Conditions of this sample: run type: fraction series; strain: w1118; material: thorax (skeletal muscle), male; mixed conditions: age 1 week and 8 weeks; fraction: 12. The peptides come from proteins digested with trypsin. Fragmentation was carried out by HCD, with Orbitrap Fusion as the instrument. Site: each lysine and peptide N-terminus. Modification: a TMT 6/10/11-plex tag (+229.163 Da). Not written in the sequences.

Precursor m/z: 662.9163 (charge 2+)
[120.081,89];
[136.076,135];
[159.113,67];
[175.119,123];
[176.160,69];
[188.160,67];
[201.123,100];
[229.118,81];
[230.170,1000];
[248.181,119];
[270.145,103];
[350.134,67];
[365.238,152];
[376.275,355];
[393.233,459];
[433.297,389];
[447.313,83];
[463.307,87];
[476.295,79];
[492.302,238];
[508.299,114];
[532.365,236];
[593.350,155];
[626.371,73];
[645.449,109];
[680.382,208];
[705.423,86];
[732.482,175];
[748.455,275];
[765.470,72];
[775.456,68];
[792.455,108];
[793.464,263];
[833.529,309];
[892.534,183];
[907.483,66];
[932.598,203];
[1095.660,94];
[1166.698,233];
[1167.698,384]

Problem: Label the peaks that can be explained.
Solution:
y1: 376.275
y2: 433.297
y3: 532.365
y4: 645.449
y5: 732.482
y6: 833.529
y7: 932.598
b1: 393.233
b2: 492.302
b3: 593.350
b4: 680.382
b5: 793.464
b6: 892.534
b5-18: 775.456
a1: 365.238
a5: 765.470
VT internal: 201.123
imm. Y: 136.076
tag ion: 230.170

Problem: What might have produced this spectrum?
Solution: YVTSLVGK
Posterior probability: 99%

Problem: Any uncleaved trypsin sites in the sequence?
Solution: No, none.

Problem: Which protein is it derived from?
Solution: Replication protein A 70 kDa DNA-binding subunit (RPA1, Q24492), residues 82 to 89.